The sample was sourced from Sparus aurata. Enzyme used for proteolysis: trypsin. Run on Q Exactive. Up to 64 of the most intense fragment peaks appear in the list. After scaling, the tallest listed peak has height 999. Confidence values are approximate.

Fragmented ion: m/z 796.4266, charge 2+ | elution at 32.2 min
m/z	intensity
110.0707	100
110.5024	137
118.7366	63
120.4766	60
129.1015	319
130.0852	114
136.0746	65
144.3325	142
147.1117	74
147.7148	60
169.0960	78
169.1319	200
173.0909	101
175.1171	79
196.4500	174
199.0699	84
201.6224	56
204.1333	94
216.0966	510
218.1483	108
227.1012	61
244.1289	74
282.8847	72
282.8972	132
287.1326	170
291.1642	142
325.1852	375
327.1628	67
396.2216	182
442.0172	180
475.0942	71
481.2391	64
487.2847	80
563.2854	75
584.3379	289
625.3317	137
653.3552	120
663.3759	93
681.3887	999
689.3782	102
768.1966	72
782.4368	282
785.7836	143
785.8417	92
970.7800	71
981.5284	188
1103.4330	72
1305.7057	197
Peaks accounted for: 681.3887: y7 | 216.0966: b2 | 325.1852: internal-PVQ | 129.1015: y1-H2O | 584.3379: y6 | 782.4368: y8 | 1305.7057: y13 | 981.5284: y10 | 396.2216: internal-QAPV | 287.1326: b3 | 291.1642: y3 | 653.3552: y13++ | 130.0852: y1-NH3 | 204.1333: y2 | 663.3759: y7-H2O | 199.0699: b2-NH3 | 487.2847: y5 | 169.0960: internal-AP | 147.1117: y1 | 244.1289: internal-VSG | 327.1628: internal-QTP
Hits:
  SQAPVQAQTPPPVSGK	secure, 99%
Theoretical neutral mass: 1590.8366 Da
Precursor error: +1.3 ppm
Explained intensity: 63%
From protein: Kinectin 1 (KTN1, A0A671USX8)
Position in protein: 203-218
Species: Sparus aurata
Precursor neutral mass: 1590.839 Da
Order taken from the database: S1-Q2, P4-Q6, A7-Q8, P12-V13